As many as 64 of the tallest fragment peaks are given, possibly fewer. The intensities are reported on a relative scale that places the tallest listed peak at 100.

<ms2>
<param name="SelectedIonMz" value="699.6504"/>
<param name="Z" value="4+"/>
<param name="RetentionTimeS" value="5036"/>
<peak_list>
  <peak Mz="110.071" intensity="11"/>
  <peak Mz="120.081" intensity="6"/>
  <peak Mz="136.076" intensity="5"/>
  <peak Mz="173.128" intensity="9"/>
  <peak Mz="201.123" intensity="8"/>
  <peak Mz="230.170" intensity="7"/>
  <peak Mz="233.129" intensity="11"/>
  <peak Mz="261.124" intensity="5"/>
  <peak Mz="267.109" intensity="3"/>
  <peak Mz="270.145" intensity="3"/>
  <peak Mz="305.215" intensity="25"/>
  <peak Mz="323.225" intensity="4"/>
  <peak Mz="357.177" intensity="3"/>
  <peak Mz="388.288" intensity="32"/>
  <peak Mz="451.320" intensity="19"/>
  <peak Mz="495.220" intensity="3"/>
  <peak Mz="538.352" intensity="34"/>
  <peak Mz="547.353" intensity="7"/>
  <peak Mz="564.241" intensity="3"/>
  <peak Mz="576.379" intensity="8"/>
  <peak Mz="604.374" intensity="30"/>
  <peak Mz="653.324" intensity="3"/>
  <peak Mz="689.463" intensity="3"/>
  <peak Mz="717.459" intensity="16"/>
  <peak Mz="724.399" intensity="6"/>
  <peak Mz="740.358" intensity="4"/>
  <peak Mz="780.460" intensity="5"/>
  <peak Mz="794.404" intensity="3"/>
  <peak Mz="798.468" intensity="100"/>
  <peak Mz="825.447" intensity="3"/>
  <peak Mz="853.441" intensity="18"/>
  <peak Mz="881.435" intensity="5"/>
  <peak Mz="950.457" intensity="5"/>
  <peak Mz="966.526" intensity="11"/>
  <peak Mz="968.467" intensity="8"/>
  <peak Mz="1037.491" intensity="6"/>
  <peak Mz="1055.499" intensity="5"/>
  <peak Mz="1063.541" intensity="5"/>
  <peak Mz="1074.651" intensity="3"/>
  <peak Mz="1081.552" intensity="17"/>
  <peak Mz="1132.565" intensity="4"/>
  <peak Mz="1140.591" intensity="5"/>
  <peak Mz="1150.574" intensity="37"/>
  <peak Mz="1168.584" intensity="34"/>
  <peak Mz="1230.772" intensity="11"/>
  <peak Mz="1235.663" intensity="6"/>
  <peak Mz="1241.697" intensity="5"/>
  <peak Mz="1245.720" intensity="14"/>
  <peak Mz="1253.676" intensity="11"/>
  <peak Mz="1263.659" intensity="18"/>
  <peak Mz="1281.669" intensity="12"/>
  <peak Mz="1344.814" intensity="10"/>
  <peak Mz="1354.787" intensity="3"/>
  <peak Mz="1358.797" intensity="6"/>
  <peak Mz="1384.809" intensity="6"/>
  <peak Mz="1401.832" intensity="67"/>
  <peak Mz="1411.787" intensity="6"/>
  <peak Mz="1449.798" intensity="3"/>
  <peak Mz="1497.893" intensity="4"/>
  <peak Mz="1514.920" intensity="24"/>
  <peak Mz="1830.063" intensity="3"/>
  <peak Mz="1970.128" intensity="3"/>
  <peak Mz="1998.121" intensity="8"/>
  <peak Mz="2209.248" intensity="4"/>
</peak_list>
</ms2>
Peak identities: 451.32 y1; 538.35 y2; 798.47 y4; 1230.77 y5; 1344.81 y6; 1401.83 y7; 1514.92 y8; 1830.06 y11; 2209.25 y14; 201.12 b2; 724.40 b7; 853.44 b8; 966.53 b9; 1081.55 b10; 1168.58 b11; 1281.67 b12; 1998.12 b16; 780.46 y4-H2O; 1384.81 y7-NH3; 1497.89 y8-NH3; 1245.72 y17-H2O^2+; 270.15 b3-H2O; 357.18 b4-H2O; 1063.54 b10-H2O; 1150.57 b11-H2O; 1263.66 b12-H2O; 173.13 a2; 825.45 a8; 1140.59 a11; 1253.68 a12; 1970.13 a16; 233.13 internal-PY-CO; 261.12 internal-PY; 267.11 internal-HE; 495.22 internal-HEID; 547.35 internal-NK(tmtpro); 604.37 internal-GNK(tmtpro); 717.46 internal-LGNK(tmtpro); 110.07 imm H; 136.08 imm Y; 305.22 intact tag
Rank 1: LSSSIVHEIDSILGNK(tmtpro)PYSK(tmtpro)
Match confidence: 99%
Also possible: n/a
Mods: a TMTpro tag on K16 and a TMTpro tag on K20
Chemical formula: C113[13C]14H209N27[15N]4O38
Share of listed intensity explained: 82%
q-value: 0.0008
Protein match: Voltage-gated potassium channel subunit beta-2 (Kcnab2, P62483)
Taxon: Rattus norvegicus
Measured neutral mass: 2794.572 Da

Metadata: Organism: Rattus norvegicus. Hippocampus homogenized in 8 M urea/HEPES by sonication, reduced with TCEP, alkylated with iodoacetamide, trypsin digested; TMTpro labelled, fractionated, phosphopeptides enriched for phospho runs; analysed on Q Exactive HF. Peptides were produced with trypsin as the protease. Source instrument: Q Exactive HF.